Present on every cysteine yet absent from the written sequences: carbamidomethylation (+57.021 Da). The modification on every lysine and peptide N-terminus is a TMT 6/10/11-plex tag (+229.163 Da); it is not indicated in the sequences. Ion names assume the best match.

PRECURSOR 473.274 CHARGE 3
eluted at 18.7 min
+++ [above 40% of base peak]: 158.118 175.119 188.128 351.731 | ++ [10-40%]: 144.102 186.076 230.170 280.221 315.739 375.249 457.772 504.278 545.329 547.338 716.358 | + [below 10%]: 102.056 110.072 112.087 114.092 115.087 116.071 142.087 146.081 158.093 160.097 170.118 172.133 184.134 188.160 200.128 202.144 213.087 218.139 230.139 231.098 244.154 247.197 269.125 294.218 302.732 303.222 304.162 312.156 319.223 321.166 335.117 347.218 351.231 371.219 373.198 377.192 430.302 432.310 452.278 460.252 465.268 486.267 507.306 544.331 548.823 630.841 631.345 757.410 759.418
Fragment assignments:
351.731 b2++
175.119 y1
457.772 b4++
716.358 y6
504.278 y4
230.170 tag ion
294.218 b1++
213.087 internal DP
158.093 y1-NH3
312.156 internal PDV
112.087 immonium R-NH3
507.306 b5++
231.098 internal TE
102.056 immonium E
304.162 y2
548.823 b6-H2O++
486.267 y4-H2O
Leading candidate: KDPDVTER (0.99)
Modifications: only the fixed ones | Elemental formula: C55[13C]8H106N14[15N]2O20 | Calculated mass: 1416.7978 Da | Intensity explained: 48% | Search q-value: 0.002 | Protein: Supervillin (Svil, Q8K4L3) | Position in protein: 136-143 | Organism: Mus musculus | Residues the ladder does not order: P3-D4

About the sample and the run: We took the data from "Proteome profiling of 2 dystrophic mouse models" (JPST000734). Origin (species): Mus musculus. The sample: strain: C57BL/6 background; material: tibialis anterior muscle; health: mixed: healthy and Duchenne muscular dystrophy models; time: 16 weeks of age; multiplexed genotypes: wild type, mdx, mdx52 (3 mice each); fraction: IEF fraction 50. The sample was digested using trypsin. Acquisition details: instrument Q Exactive, fragmentation HCD.